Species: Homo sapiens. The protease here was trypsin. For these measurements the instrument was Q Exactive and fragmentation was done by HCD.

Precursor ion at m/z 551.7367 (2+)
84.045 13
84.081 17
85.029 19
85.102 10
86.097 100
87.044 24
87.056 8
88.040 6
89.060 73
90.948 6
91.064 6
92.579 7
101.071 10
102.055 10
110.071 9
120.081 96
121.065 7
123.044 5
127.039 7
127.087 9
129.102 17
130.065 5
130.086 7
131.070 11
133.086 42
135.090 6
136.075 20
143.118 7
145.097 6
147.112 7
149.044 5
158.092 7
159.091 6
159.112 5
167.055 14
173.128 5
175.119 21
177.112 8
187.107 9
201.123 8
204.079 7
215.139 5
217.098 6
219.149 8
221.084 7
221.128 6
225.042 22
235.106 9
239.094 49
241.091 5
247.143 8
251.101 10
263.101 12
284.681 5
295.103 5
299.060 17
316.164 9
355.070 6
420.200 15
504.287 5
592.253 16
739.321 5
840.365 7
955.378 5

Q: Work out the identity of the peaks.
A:
175.119 → y1
420.200 → y4
592.253 → y6
739.321 → y7
840.365 → y8
955.378 → y9
263.101 → b2
158.092 → y1-NH3
235.106 → a2
88.040 → imm D
120.081 → imm F

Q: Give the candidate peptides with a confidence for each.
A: FDTFGDGMGR
P(correct): 99%

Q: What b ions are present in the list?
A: b2.